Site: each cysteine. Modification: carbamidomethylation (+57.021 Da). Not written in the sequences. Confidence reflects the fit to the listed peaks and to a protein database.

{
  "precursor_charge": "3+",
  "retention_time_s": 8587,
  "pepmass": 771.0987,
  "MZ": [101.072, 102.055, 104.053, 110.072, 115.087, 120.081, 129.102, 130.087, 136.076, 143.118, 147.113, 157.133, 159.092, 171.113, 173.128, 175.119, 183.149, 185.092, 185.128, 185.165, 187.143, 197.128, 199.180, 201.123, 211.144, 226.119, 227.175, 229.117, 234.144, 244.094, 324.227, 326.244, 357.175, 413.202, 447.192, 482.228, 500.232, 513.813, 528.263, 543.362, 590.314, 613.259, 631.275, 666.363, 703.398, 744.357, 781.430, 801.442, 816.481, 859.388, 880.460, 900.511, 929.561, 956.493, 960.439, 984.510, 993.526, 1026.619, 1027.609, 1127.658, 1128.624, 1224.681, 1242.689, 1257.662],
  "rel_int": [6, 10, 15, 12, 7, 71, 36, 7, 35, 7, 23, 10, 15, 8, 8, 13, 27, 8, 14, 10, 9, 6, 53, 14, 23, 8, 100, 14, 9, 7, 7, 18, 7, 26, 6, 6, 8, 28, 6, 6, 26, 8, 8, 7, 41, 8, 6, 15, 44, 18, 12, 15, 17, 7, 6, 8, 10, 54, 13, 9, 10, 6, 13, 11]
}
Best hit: ILVPSLDSMLDTPLIINELSK
Posterior probability: 99%
Modifications: none; Elemental formula: C104H179N23O33S; Error: -0.6 ppm; Explained intensity: 64%; Bond coverage: 11 of 20; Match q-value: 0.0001; Neutral mass: 2310.274 Da; Residues the ladder does not order: P4-L10, N17-L19
Assignments: 102.055: immonium E; 104.053: immonium M; 129.102: y1-H2O; 130.087: y1-NH3; 147.113: y1; 173.128: internal SL-CO; 183.149: internal PL-CO; 185.092: internal PS; 197.128: internal VP; 199.180: a2; 201.123: internal SL; 211.144: internal PL; 227.175: b2; 229.117: internal LD; 234.144: y2; 244.094: internal NE; 324.227: internal PLI; 326.244: b3; 357.175: internal INE; 413.202: internal PSLD; 447.192: internal LDSM; 500.232: internal PSLDS; 513.813: y9(2+); 590.314: y5; 631.275: internal PSLDSM; 703.398: y6; 816.481: y7; 929.561: y8; 993.526: y18(2+); 1026.619: y9; 1127.658: y10; 1224.681: y11-H2O; 1242.689: y11

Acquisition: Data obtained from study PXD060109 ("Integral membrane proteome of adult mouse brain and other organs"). Biological source: Mus musculus. Conditions of this sample: genotype: wild type; material: spleen; extract: integral membrane fraction (carbonate-extracted); time: adult. Proteolysis: trypsin.